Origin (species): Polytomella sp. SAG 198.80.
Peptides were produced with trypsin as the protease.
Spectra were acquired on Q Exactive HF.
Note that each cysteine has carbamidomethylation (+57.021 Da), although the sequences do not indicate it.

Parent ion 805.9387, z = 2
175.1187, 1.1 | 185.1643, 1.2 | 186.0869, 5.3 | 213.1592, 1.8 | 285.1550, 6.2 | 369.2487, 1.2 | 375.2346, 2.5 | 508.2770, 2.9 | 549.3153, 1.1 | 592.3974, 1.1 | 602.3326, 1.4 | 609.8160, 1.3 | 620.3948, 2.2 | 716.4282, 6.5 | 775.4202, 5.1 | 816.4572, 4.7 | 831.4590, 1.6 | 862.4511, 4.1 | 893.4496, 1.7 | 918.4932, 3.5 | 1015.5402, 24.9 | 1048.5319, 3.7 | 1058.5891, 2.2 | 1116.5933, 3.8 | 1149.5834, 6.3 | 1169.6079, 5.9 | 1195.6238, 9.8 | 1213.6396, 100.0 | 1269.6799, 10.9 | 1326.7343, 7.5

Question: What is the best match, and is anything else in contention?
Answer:
1) GQVLPTPSDLIDTVR [confident]

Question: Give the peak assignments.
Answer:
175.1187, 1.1 [y1] | 185.1643, 1.2 [internal VL-CO] | 186.0869, 5.3 [b2] | 213.1592, 1.8 [internal VL] | 285.1550, 6.2 [b3] | 369.2487, 1.2 [none] | 375.2346, 2.5 [y3] | 508.2770, 2.9 [y9++] | 549.3153, 1.1 [none] | 592.3974, 1.1 [none] | 602.3326, 1.4 [none] | 609.8160, 1.3 [none] | 620.3948, 2.2 [none] | 716.4282, 6.5 [y6] | 775.4202, 5.1 [none] | 816.4572, 4.7 [none] | 831.4590, 1.6 [y7] | 862.4511, 4.1 [none] | 893.4496, 1.7 [none] | 918.4932, 3.5 [y8] | 1015.5402, 24.9 [y9] | 1048.5319, 3.7 [none] | 1058.5891, 2.2 [none] | 1116.5933, 3.8 [y10] | 1149.5834, 6.3 [none] | 1169.6079, 5.9 [none] | 1195.6238, 9.8 [y11-H2O] | 1213.6396, 100.0 [y11] | 1269.6799, 10.9 [none] | 1326.7343, 7.5 [y12]

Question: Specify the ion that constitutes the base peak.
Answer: At m/z 1213.6396 the ion is y11, which denotes the last 11 residues (PTPSDLIDTVR), charge 1+.

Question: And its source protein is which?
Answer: diaminopimelate decarboxylase (PPAR00522_LOCUS563, A0A7S0UMD3, Polytomella parva), residues 299 to 313 (not unique: other genes encoding it, 1).